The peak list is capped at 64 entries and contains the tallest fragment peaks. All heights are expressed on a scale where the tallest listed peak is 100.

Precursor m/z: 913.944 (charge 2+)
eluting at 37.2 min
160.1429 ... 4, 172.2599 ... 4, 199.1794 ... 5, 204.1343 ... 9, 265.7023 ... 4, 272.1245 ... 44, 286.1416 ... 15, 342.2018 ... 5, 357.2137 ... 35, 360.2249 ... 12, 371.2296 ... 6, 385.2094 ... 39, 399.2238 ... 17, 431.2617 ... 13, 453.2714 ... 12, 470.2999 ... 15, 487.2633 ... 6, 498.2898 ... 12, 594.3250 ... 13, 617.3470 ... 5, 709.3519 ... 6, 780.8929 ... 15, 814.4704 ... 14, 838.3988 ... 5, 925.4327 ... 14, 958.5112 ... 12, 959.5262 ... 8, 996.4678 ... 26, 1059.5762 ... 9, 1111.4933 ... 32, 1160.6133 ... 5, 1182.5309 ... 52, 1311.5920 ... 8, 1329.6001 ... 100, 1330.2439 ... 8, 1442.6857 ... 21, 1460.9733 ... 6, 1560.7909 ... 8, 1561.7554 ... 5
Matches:
1. VGDLIFADASEDYAGVGK - almost certain
Mods: none; Protein match: EcoKI restriction-modification system protein HsdS (FEAC_14230, A0A0D8FWZ5); Residues: 279-296; Organism: Ferrimicrobium acidiphilum
Identified fragments:
* 204.1343 = y2
* 272.1245 = b3
* 286.1416 = GDL internal
* 342.2018 = DLI internal
* 357.2137 = a4
* 360.2249 = y4
* 385.2094 = b4
* 399.2238 = GDLI internal
* 431.2617 = y5
* 470.2999 = a5
* 498.2898 = b5
* 594.3250 = y6
* 709.3519 = y7
* 838.3988 = y8
* 925.4327 = y9
* 996.4678 = y10
* 1111.4933 = y11
* 1182.5309 = y12
* 1311.5920 = y13-H2O
* 1329.6001 = y13
* 1442.6857 = y14

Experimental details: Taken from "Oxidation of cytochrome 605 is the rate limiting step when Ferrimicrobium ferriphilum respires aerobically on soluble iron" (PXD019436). The sample was taken from Ferrimicrobium acidiphilum DSM 19497. Peptides were produced with trypsin as the protease. Instrument: Orbitrap Fusion; fragmentation: HCD.